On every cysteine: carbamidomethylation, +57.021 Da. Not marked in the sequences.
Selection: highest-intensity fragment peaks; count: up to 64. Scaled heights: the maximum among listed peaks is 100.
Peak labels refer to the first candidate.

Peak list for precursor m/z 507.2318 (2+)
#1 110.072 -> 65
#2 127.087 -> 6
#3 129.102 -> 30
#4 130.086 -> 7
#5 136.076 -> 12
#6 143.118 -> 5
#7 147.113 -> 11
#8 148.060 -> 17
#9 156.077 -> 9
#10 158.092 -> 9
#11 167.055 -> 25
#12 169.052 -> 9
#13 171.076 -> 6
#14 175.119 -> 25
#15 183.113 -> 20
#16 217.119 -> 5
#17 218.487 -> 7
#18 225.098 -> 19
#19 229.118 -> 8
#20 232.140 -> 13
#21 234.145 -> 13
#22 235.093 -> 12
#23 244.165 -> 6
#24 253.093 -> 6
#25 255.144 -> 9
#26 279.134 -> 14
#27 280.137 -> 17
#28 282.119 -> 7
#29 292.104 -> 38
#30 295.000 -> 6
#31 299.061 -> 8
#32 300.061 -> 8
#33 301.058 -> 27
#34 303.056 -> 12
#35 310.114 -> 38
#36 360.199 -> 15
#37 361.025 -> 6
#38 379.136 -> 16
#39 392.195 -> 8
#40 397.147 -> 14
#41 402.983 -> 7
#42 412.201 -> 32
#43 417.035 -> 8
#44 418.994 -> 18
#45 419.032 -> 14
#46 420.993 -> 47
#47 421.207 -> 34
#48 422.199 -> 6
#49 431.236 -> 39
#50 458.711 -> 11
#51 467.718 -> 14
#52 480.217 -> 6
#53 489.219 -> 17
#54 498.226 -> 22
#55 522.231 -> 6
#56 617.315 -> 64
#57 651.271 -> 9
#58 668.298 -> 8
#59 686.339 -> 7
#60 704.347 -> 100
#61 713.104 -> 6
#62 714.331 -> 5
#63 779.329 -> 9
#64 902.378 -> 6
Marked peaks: 110.072 (Imm-H) | 158.092 (y1-17) | 175.119 (y1) | 225.098 (int HS) | 232.140 (y2) | 253.093 (int DH) | 282.119 (a3) | 292.104 (b3-18) | 310.114 (b3) | 360.199 (y3) | 379.136 (b4-18) | 397.147 (b4) | 412.201 (y7-18^2) | 421.207 (y7^2) | 431.236 (y4) | 498.226 (parent-18^2) | 617.315 (y5) | 686.339 (y6-18) | 704.347 (y6)
Possible sequences:
  GDHSWAQGR (prob. 99%)
Formula: C42H60N16O14
Precursor error: +1.5 ppm
Protein match: Transcription factor IIS, N-terminal (A0A0F7SN00)
Residues: 69-77
Taxon: Phaffia rhodozyma
Residues whose order the peaks leave open: G1-D2

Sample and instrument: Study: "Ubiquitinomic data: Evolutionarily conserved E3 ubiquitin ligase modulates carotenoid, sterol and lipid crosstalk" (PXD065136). Material from Phaffia rhodozyma was analysed. The proteins underwent trypsin digestion. Tandem mass spectra were obtained on Q Exactive HF-X by means of HCD fragmentation.